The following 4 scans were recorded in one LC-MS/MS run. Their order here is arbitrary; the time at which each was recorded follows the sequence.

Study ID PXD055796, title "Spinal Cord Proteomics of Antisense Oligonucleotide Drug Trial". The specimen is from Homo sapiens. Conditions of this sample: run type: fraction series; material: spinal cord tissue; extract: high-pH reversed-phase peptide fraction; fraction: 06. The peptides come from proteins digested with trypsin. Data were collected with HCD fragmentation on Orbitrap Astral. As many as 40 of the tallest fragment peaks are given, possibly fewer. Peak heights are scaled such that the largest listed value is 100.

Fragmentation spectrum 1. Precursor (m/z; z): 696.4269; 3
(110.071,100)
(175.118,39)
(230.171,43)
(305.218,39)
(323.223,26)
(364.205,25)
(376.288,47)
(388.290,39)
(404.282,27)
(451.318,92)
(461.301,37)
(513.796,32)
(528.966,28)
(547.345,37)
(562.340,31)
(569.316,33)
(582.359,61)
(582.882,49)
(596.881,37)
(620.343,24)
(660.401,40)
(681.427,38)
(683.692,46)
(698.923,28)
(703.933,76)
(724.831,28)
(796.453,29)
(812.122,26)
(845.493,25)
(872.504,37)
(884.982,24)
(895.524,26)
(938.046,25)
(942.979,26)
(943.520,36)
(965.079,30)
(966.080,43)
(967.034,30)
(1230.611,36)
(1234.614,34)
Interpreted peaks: [(376.288, "a1"), (404.282, "b1"), (451.318, "y1"), (547.345, "b4^2+"), (582.359, "y2"), (596.881, "b5^2+"), (681.427, "y3"), (703.933, "b7^2+"), (796.453, "y4"), (895.524, "y5")]
Assignment: [TMTpro]-VK[TMTpro]QEVVDVMK[TMTpro], 0.99
Recorded at 7.3 min

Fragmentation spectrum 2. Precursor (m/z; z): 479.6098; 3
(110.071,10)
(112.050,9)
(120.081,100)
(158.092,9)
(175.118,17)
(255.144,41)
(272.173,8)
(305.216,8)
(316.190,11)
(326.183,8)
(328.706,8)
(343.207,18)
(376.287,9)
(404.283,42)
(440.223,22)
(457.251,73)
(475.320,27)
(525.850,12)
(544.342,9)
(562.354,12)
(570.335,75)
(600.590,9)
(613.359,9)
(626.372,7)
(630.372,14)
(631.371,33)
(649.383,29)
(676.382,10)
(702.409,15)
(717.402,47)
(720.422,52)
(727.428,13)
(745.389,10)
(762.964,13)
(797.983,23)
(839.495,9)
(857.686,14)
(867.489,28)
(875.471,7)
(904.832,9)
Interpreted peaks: [(120.081, "immonium F"), (158.092, "y1-17"), (175.118, "y1"), (255.144, "y2-17"), (272.173, "y2"), (305.216, "cleaved tag"), (326.183, "y3-17"), (343.207, "y3"), (376.287, "a1"), (404.283, "b1"), (440.223, "y4-17"), (457.251, "y4"), (475.320, "b2"), (544.342, "b3-18"), (562.354, "b3"), (570.335, "y5"), (631.371, "b4-18"), (649.383, "b4"), (702.409, "b5-18"), (717.402, "y6"), (720.422, "b5"), (839.495, "a6"), (867.489, "b6"), (875.471, "y8")]
Assignment: [TMTpro]-VASSAFLNAPR, 0.99
Recorded at 5.8 min

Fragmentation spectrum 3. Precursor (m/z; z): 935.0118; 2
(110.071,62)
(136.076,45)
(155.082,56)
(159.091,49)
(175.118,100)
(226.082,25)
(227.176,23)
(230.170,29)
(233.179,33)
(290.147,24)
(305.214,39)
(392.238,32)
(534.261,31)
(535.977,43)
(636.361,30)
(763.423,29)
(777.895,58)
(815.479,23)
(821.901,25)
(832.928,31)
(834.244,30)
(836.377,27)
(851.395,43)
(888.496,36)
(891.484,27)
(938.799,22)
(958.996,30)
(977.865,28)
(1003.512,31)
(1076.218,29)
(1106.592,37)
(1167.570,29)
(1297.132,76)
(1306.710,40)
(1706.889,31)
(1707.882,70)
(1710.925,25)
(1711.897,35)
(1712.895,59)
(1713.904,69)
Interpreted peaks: [(136.076, "immonium Y"), (159.091, "immonium W"), (175.118, "y1"), (290.147, "y2"), (305.214, "cleaved tag"), (763.423, "b5"), (815.479, "y6"), (891.484, "b6"), (1106.592, "y8"), (1306.710, "y10")]
Assignment: [TMTpro]-SGNTVQYWLLLDR, 0.99
Recorded at 12.0 min

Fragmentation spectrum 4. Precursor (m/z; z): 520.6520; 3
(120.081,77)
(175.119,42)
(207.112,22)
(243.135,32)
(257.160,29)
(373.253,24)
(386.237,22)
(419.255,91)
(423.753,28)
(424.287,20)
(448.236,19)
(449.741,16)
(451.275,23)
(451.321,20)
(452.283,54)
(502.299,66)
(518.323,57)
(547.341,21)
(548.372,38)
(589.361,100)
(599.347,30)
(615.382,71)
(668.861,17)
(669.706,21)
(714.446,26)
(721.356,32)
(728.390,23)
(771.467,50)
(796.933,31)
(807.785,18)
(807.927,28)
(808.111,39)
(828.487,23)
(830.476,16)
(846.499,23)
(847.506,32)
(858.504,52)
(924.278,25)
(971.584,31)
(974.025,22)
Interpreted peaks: [(175.119, "y1"), (243.135, "internal LE"), (257.160, "y2-17"), (373.253, "y3"), (386.237, "y7^2+"), (419.255, "b1"), (502.299, "y4"), (518.323, "b2"), (589.361, "b3"), (615.382, "y5"), (714.446, "y6"), (771.467, "y7"), (828.487, "b6-18"), (846.499, "b6"), (858.504, "y8"), (971.584, "y9")]
Assignment: [TMTpro]-NVALSGVLEVVR, 0.99
Recorded at 11.0 min